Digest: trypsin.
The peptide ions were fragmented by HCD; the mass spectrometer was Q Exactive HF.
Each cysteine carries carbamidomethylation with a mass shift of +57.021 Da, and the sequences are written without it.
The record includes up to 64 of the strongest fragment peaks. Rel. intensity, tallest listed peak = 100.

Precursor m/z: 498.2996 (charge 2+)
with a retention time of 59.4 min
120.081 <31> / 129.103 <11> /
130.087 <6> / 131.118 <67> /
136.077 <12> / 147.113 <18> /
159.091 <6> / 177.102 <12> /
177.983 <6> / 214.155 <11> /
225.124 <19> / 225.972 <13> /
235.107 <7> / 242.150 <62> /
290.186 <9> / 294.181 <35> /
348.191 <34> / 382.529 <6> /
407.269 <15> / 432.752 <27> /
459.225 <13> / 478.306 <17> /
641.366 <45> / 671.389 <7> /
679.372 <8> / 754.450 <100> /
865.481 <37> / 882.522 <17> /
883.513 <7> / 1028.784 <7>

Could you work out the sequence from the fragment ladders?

The precursor appears at m/z 498.2996 with charge 2+; its neutral mass is 994.585 Da.

y series, reading in from the C-terminus, initial value water plus a proton (19.018):
y1 147.113: +128.095 = K
y2 294.181: +147.068 = F
y3 407.269: +113.088 = L/I
y4 478.306: +71.037 = A
y5 641.366: +163.060 = Y
y6 754.450: +113.084 = L/I
The last y ion falls 241.14 short of MH+, which corresponds to a mass that would fit L/I + Q

Reading, N- to C-terminus: <241.14>LYALFK (unresolved stretches are given as masses). Each L may be isoleucine.

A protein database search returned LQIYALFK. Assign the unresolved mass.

241.14: LQ, 241.143 by calculation
Its calculated mass is 994.585 Da, and the precursor gives 994.585.

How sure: high
Annotation: 120.081 is immonium F; 129.103 is y1-H2O; 130.087 is y1-NH3; 136.077 is immonium Y; 147.113 is y1; 214.155 is a2; 225.124 is b2-NH3; 235.107 is int. YA; 242.150 is b2; 294.181 is y2; 348.191 is int. IYA; 407.269 is y3; 478.306 is y4; 641.366 is y5; 754.450 is y6; 865.481 is y7-NH3